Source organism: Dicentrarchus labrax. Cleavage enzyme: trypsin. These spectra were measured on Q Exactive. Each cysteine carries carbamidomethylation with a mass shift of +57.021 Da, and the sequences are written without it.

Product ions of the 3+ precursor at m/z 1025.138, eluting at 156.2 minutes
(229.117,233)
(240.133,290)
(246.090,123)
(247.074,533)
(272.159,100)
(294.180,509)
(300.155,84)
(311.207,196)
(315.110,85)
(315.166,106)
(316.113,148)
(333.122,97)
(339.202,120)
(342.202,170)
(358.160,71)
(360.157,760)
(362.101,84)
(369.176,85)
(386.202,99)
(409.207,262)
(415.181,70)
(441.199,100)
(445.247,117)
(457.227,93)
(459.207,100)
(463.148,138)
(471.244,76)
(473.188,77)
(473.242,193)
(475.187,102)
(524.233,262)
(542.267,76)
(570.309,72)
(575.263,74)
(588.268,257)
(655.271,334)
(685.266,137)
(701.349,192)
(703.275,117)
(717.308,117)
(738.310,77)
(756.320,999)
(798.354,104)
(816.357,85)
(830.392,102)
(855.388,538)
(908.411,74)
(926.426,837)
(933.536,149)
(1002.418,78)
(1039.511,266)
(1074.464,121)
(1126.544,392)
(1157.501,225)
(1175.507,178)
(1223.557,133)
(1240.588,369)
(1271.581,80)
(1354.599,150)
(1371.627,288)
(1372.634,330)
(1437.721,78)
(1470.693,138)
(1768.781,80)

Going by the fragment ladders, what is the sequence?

Given a precursor m/z of 1025.138 and a charge of 3+, the neutral mass equals 3072.392 Da.

y ladder as read from the C-terminus, with water plus a proton (19.018) as the base:
y2 294.180: +275.162 = perhaps F + K (order unknown)
y3 409.207: +115.027 = D
y4 524.233: +115.026 = D
y5 655.271: +131.038 = M
y6 756.320: +101.049 = T
y7 855.388: +99.068 = V
y8 926.426: +71.038 = A
y9 1039.511: +113.085 = L/I
y10 1126.544: +87.033 = S
y11 1240.588: +114.044 = N
y12 1371.627: +131.039 = M
y13 1470.693: +99.066 = V
The gap from the last y ion to the whole peptide (MH+) is 1602.71, which corresponds to an open gap

The b-ion series, read from the N-terminus, with a start of 1.007 (one proton):
b2 247.074: +246.067 = perhaps D + M (order unknown)
b3 360.157: +113.083 = L/I
b4 473.242: +113.085 = L/I
b5 588.268: +115.026 = D
b6 701.349: +113.081 = L/I
b7 830.392: +129.043 = E
b9 1074.464: +244.072 = perhaps D + E, or M(+15.99) + P (order unknown)
b10 1175.507: +101.043 = T

The complement of y 1470.693 lies 428.21 from b 1175.507: an open gap

Reading, N- to C-terminus: <gap 246.067>LLDLE<gap 244.072>T<gap 428.21>VMNSLAVTMDD<gap 275.162> (unresolved stretches are given as masses). Mass does not tell L from I, so L stands for either.

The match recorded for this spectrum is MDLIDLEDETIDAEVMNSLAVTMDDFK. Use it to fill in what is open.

246.067 = MD (calculated 246.067)
244.072 = DE (calculated 244.070)
428.21 = IDAE (calculated 428.191)
275.162 = FK (calculated 275.163)
Its calculated mass is 3072.387 Da, and the precursor gives 3072.392.

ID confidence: secure, 99%
Fragment assignments:
mz,ion
229.117,internal DL
246.090,internal MN
247.074,b2
272.159,internal SLA
294.180,y2
300.155,internal IDA
315.110,internal MNS-H2O
315.166,internal NSL
316.113,internal DAE
333.122,internal MNS
342.202,internal DLI
358.160,internal DLE
360.157,b3
362.101,internal MDD
386.202,internal NSLA
409.207,y3
415.181,internal DAEV
445.247,a4
457.227,internal DLID
459.207,internal DETI
463.148,internal TMDD
471.244,internal IDLE
473.188,internal DLED
473.242,b4
524.233,y4
588.268,b5
655.271,y5
701.349,b6
738.310,y6-H2O
756.320,y6
830.392,b7
855.388,y7
908.411,y8-H2O
926.426,y8
1039.511,y9
1074.464,b9
1126.544,y10
1157.501,b10-H2O
1175.507,b10
1223.557,y11-NH3
1240.588,y11
1354.599,y12-NH3
1371.627,y12
1372.634,y12 13C
1470.693,y13
1768.781,y16-NH3